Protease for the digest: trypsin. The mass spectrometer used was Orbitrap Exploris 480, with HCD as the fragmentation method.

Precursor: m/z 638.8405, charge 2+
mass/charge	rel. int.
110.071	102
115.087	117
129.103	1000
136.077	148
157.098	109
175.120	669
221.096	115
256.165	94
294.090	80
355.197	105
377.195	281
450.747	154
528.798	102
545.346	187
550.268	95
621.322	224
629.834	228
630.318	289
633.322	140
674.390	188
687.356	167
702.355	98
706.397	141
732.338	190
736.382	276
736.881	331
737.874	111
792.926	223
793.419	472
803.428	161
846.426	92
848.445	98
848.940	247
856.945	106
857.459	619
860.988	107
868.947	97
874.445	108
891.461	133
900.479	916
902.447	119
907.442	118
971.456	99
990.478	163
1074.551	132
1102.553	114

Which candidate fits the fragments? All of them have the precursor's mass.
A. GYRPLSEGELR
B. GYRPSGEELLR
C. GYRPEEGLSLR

GYRPEEGLSLR, choice C.

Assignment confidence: 99%
Assigned peaks: 175.120 (y1+); 545.346 (y5+); 674.390 (y6+); 803.428 (y7+); 900.479 (y8+); 450.747 (y8++); 528.798 (y9++); 221.096 (b2+); 377.195 (b3+); 732.338 (b6+); 902.447 (b8+); 1102.553 (b10+); 971.456 (b9-H2O+); 874.445 (a8+); 629.834 (parent-H2O++); 136.077 (imm(Y))